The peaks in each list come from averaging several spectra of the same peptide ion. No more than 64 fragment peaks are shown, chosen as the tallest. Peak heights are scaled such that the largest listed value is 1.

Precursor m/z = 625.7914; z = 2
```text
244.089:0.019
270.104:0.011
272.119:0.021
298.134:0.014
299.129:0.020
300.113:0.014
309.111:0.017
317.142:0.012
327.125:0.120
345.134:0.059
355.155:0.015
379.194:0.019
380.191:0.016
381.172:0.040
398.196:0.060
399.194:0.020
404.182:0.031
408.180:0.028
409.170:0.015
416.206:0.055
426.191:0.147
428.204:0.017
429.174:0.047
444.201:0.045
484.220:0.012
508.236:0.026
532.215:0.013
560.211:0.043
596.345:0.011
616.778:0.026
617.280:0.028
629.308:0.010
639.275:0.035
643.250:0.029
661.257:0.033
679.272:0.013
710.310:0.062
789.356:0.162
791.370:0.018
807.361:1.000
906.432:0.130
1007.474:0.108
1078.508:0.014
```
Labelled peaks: b3 = 244.089; a4 = 317.142; b4-H2O = 327.125; b4 = 345.134; y3 = 379.194; int VPAM = 399.194; y7^2 = 404.182; a5 = 416.206; b5-H2O = 426.191; int PAME = 429.174; b5 = 444.201; y4 = 508.236; int PAMEM = 560.211; p-H2O^2 = 616.778; p-H2O^2 iso1 = 617.280; y5 = 639.275; int PAMEMT = 661.257; y6 = 710.310; y7-H2O = 789.356; y7 = 807.361; y8 = 906.432; y9 = 1007.474; y10 = 1078.508
First choice: GN(+0.98)ATVPAMEMTK 0.99
Cleavages seen: 8 of 11; Residues the ladder does not order: G1-N2, M10-K12

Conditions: Taxon: Zea mays. Ion dissociation was performed by CID.